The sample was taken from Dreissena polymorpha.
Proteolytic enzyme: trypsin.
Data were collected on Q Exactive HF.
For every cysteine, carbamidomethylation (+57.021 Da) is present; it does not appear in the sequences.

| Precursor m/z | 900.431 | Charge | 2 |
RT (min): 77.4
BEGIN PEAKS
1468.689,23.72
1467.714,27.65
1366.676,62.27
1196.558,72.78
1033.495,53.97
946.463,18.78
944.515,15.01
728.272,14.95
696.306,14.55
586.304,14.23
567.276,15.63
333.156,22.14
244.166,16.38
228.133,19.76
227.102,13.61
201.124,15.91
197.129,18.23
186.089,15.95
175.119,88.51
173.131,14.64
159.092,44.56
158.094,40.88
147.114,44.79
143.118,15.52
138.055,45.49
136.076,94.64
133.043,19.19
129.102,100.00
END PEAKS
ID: NAFTGLYSHLEMFGGR, probability 70% or NAFTGLYSHIEMFGGR, probability 30%
Mass alone cannot separate the I and L versions.
Observed mass: 1798.847 Da
Matched peaks for the first candidate: 136.076 is imm Y | 175.119 is y1 | 1196.558 is y10 | 1366.676 is y12 | 1033.495 is y9 | 158.094 is a2 | 1467.714 is y13 | 333.156 is b3 | 946.463 is y8 | 186.089 is b2 | 567.276 is y5 | 586.304 is b6-H2O